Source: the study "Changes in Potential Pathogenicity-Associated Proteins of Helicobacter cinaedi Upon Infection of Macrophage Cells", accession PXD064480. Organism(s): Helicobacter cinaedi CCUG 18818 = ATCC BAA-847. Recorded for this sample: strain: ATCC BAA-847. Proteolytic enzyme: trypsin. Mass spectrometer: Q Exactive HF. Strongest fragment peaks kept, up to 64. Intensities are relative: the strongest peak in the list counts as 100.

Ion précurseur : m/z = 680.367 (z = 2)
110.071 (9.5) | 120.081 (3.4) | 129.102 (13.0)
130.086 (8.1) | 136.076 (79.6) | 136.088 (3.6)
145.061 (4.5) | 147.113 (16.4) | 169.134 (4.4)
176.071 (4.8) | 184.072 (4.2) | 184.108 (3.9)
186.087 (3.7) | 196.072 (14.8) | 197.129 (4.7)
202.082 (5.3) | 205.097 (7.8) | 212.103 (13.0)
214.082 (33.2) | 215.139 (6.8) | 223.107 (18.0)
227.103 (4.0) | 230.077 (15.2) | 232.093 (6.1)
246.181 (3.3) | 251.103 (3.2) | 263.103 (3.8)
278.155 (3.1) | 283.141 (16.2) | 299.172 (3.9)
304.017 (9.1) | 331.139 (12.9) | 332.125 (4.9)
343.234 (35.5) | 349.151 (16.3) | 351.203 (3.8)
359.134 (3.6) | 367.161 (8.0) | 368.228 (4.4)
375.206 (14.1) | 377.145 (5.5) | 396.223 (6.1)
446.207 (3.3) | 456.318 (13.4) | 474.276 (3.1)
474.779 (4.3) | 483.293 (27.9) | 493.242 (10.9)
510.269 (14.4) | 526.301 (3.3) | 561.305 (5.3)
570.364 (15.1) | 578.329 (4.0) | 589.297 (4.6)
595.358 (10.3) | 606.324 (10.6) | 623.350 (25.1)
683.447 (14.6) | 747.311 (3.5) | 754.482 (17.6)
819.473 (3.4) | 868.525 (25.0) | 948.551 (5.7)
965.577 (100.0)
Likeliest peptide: GSSYPNALNLPVK - confident, 99%
Modified residues: none; Backbone bonds with an ion: 11 of 12; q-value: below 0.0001; From protein: D-3-phosphoglycerate dehydrogenase (serA, A0AAI8MLS1); Residues: 307-319; Neutral mass: 1358.719 Da
Matched peaks:
y1+	147.11
y2+	246.18
y3+	343.23
y4+	456.32
y5+	570.36
y6+	683.45
y7+	754.48
y8+	868.53
y9+	965.58
y9++	483.29
b2+	145.06
b3+	232.09
y1-H2O+	129.10
y1-NH3+	130.09
y9-NH3+	948.55
y9-NH3++	474.78
b3-H2O+	214.08
b4-H2O+	377.15
internal PV-CO	169.13
internal PN-CO	184.11
internal NA	186.09
internal PV	197.13
internal PN	212.10
internal SY-CO	223.11
internal SY	251.10
internal PNA	283.14
internal NAL	299.17
internal PNAL	396.22
internal YPNA	446.21
internal PNALN	510.27
internal PNALNL	623.35
imm. Y	136.08